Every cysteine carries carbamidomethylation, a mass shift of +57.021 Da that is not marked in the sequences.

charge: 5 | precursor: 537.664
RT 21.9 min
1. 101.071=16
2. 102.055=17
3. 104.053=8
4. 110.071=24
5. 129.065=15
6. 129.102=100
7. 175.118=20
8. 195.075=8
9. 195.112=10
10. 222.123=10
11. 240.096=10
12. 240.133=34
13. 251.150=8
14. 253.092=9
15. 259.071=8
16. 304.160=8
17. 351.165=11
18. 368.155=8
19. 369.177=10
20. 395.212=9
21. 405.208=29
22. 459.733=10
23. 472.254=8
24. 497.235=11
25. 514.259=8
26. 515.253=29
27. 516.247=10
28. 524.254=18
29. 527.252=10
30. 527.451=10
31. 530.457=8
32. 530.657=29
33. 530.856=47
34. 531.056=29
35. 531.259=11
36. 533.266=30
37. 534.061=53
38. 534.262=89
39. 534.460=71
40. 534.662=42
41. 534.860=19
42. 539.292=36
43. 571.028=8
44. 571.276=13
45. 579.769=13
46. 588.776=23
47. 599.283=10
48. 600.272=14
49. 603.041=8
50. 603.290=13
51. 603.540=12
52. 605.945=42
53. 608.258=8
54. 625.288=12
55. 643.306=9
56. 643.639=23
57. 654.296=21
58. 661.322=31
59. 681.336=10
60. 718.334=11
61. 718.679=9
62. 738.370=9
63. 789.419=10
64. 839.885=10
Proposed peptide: EKEQQLLHDKQMEEEKQQTER (0.99)
Theoretical neutral mass: 2683.2872 Da; Cleavages seen: 14 of 20; Protein: Arginine/serine-rich protein PNISR (PNISR, Q8TF01); Residues: 430-450; Precursor neutral mass: 2683.284 Da; Residues the ladder does not order: E1-Q5, D9-Q11
Annotated peaks:
101.07 Q immonium
102.06 a1
104.05 M immonium
110.07 H immonium
175.12 y1
240.13 b2-H2O
251.15 int. LH
253.09 int. HD
304.16 y2
369.18 b3-H2O
395.21 y6^2
405.21 y3
459.73 y7^2
497.24 b4-H2O
514.26 int. KEQQ
515.25 y4-H2O
524.25 y8^2
533.27 y4
534.06 precursor-H2O^5
534.26 precursor-NH3^5
534.46 precursor-NH3^5 13C
534.66 precursor-NH3^5 13C2
534.86 precursor-NH3^5 13C3
579.77 y9-H2O^2
588.78 y9^2
605.95 y14^3
625.29 b5-H2O
643.31 b5
643.64 y15^3
654.30 y10^2
661.32 y5
681.34 y16^3
738.37 b6-H2O
789.42 y6
839.89 y13^2

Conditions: The material is from Homo sapiens. The sample was digested using trypsin. Which fragmentation method? HCD.